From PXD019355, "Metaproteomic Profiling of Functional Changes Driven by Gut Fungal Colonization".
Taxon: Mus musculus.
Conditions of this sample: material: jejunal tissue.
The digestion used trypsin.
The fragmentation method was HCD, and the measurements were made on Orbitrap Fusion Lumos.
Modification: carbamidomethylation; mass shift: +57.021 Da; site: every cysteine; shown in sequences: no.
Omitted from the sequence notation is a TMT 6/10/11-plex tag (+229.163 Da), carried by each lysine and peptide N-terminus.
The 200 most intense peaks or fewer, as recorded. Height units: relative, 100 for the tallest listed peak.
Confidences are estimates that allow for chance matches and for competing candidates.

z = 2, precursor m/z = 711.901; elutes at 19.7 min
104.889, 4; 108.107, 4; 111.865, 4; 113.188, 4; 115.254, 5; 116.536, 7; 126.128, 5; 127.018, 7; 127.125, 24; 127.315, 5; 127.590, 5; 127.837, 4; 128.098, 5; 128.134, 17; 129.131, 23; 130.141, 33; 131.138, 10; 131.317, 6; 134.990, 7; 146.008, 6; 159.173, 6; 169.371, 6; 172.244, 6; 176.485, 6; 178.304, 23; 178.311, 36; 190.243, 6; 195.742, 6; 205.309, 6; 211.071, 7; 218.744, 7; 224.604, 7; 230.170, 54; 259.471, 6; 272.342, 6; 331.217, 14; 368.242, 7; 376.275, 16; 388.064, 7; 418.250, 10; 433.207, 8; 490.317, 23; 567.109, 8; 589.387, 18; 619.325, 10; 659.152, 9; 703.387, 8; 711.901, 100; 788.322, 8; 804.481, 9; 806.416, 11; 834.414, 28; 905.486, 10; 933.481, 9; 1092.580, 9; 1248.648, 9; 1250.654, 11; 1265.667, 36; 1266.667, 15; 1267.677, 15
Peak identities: reporter 126.128, reporter 127.125, reporter 128.134, reporter 129.131, reporter 130.141, reporter 131.138, whole tag 230.170, b1 331.217, y1 376.275, b2 418.250, y2 490.317, y3 589.387, b4 619.325, p-NH3++ 703.387, p++ 711.901, y5 804.481, a6 806.416, b6 834.414, a7 905.486, b7 933.481, y8 1092.580
Match: TSSNSQVNK
Posterior probability: 99%
Molecular formula: C53[13C]8H105N15[15N]2O21 | Theoretical neutral mass: 1421.7880 Da | Matched intensity: 56% | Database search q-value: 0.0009 | Protein's organism: Mus musculus | Observed mass: 1421.787 Da | Order not shown by the fragments: S3-N4, S5-Q6